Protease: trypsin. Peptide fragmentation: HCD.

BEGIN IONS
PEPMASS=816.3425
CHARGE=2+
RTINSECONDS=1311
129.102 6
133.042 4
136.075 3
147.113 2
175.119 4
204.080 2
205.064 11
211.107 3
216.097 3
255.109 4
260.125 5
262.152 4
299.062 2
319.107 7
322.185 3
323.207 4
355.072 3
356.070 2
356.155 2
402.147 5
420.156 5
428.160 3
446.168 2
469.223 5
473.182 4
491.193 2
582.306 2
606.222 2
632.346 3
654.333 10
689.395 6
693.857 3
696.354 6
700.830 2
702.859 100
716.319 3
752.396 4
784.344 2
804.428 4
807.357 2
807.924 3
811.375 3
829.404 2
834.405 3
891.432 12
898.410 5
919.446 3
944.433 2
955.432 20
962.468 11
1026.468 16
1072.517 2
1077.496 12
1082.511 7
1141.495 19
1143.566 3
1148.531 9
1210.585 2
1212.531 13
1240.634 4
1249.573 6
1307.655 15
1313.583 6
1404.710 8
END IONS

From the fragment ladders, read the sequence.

Precursor at m/z 816.3425 and 2+, hence neutral mass 1630.670 Da.

y series (read from the C-terminus; start 19.018, water plus a proton):
y1 175.119: +156.101 = R
y2 322.185: +147.066 = F
y3 469.223: +147.038 = M(+15.99)
y4 582.306: +113.083 = L/I
y5 696.354: +114.048 = N
y6 811.375: +115.021 = D
y7 898.410: +87.035 = S
y8 955.432: +57.022 = G
y9 1026.468: +71.036 = A
y10 1141.495: +115.027 = D
y11 1212.531: +71.036 = A
y12 1313.583: +101.052 = T
Final y -> MH+: 318.09 = a stretch that the mass alone does not identify

Start at 1.007 (a proton) and follow the b series from the N-terminus:
b2 205.064: +204.057 = maybe G + M(+15.99); order not shown
b3 319.107: +114.043 = N
b4 420.156: +101.049 = T
b5 491.193: +71.037 = A
b6 606.222: +115.029 = D

So far the sequence reads [204.057 Da]NTADAGSDNLM(ox)FR, with masses in place of the unread parts. L is written for L/I.

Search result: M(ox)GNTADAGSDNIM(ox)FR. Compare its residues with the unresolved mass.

Gap 204.057 -> M(ox)G (204.057)
Peptide mass: 1630.672 Da (calculated).

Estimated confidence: secure
Identified fragments: y1 = 175.119 | b2 = 205.064 | int(AGS) = 216.097 | b3-64 = 255.109 | b3 = 319.107 | y2 = 322.185 | b4-64 = 356.155 | b4-18 = 402.147 | b4 = 420.156 | y3 = 469.223 | b5-18 = 473.182 | b5 = 491.193 | y4 = 582.306 | b6 = 606.222 | y5 = 696.354 | p-64(2+) = 784.344 | y6 = 811.375 | y8-64 = 891.432 | y7 = 898.410 | y8 = 955.432 | y9-64 = 962.468 | y9 = 1026.468 | y10-64 = 1077.496 | y10 = 1141.495 | y11-64 = 1148.531 | y11 = 1212.531 | y12 = 1313.583